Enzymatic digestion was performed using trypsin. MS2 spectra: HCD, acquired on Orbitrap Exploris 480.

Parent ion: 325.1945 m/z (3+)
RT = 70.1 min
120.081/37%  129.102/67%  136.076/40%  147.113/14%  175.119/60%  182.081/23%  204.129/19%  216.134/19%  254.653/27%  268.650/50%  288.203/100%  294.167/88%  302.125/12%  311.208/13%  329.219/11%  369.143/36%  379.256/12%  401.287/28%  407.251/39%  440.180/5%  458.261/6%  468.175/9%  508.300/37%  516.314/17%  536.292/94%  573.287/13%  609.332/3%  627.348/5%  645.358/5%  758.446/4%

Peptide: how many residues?
A total of 8 residues.

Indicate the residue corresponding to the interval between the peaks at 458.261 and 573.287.
That is a gap of 115.026, so it matches aspartate (D) (residue mass 115.027).

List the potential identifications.
SKLEDLLR
How sure: 99%
Other possibilities: none close

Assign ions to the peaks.
175.12: y1
216.13: b2
288.20: y2
311.21: b3-H2O
329.22: b3
401.29: y3
458.26: b4
516.31: y4
573.29: b5
627.35: y5-H2O
645.36: y5
758.45: y6

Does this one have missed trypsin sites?
1: after K2.

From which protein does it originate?
X-ray repair cross-complementing protein 6 (XRCC6, P12956), residues 237 to 244.